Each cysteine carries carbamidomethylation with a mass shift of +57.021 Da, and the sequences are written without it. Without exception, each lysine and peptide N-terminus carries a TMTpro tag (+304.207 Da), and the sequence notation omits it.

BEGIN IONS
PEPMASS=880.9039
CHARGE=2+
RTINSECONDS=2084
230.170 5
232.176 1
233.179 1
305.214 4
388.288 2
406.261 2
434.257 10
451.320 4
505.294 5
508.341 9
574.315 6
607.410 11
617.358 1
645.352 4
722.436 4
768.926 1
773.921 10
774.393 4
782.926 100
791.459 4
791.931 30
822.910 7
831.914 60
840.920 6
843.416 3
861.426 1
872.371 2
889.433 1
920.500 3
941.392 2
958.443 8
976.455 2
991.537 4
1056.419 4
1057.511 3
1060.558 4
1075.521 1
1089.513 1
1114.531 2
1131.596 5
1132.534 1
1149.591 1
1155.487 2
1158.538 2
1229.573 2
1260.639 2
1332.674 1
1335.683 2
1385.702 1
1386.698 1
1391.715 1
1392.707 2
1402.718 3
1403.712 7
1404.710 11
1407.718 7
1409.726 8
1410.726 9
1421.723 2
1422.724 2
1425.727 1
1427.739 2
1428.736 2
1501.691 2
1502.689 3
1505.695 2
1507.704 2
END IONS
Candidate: EAS[+79.9663]AES[+79.9663]DVGK (confident, 99%)
Modified residues: phosphorylation on S3 and phosphorylation on S6
Share of listed intensity explained: 36%
Bonds covered: 8 of 9
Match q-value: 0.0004
From protein: Protein ITPRID2 (ITPRID2, P28290)
Location: 639-648
Species: Homo sapiens
Measured neutral mass: 1759.793 Da
Residues the ladder does not order: A4-E5
Ions assigned:
305.214,intact tag
406.261,a1
434.257,b1
451.320,y1
505.294,b2
508.341,y2
574.315,b3-H3PO4
607.410,y3
645.352,b4-H3PO4
722.436,y4
774.393,b5-H3PO4
791.459,y5-H3PO4
831.914,p-H3PO4++
872.371,b5
889.433,y5
920.500,y6-H3PO4
941.392,b6-H3PO4
991.537,y7-H3PO4
1056.419,b7-H3PO4
1089.513,y7
1155.487,b8-H3PO4
1158.538,y8-H3PO4
1229.573,y9-H3PO4

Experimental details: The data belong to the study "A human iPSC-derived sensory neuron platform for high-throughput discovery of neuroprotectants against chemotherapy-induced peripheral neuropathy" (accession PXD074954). In terms of species, the sample is from Homo sapiens. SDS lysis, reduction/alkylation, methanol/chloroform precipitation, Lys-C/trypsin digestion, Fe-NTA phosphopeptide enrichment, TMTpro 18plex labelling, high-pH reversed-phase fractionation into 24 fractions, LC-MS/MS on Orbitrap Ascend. Conditions of this sample: run type: fraction series; extract: Fe-NTA phosphopeptide enrichment; fraction: 17. The digesting enzyme was trypsin. Spectra were acquired by HCD fragmentation; the instrument was Orbitrap Ascend.